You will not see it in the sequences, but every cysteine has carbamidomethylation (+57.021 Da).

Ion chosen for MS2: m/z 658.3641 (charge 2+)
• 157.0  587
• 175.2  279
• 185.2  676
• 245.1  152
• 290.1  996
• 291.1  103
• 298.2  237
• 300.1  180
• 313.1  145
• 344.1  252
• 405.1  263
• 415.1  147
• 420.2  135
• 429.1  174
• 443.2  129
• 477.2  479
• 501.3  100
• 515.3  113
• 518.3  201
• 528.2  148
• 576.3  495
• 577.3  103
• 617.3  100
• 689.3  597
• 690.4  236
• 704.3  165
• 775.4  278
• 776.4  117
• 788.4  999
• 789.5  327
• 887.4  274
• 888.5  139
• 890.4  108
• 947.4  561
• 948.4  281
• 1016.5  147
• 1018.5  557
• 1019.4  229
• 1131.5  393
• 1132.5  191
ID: AIDEVVLVGGSTR
Posterior probability: 0.99
Other possibilities: none
Formula: C56H98N16O20
Theoretical neutral mass: 1314.7143 Da
Intensity explained: 56%
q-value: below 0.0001
Protein match: Chaperone protein DnaK (dnaK, Q116E2)
Location: 327-339
Neutral mass: 1314.714 Da
Fragment assignments:
| m/z | ion |
|---|---|
| 157.0 | a2+ |
| 175.2 | y1+ |
| 185.2 | b2+ |
| 300.1 | b3+ |
| 420.2 | y4+ |
| 429.1 | b4+ |
| 477.2 | y5+ |
| 528.2 | b5+ |
| 576.3 | y6+ |
| 577.3 | y6+ M+1 |
| 689.3 | y7+ |
| 690.4 | y7+ M+1 |
| 788.4 | y8+ |
| 789.5 | y8+ M+1 |
| 887.4 | y9+ |
| 888.5 | y9+ M+1 |
| 1016.5 | y10+ |
| 1131.5 | y11+ |
| 1132.5 | y11+ M+1 |

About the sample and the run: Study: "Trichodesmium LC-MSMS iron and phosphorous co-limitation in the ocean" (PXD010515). The sample comes from Trichodesmium erythraeum IMS101. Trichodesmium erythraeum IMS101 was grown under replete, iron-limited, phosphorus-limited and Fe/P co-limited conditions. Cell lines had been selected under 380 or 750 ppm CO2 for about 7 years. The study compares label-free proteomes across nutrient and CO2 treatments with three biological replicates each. Sample details: strain: IMS101. Proteolytic enzyme: trypsin. Acquisition was done on Orbitrap Fusion. Fragments were measured at unit resolution, so match them within 0.5 m/z.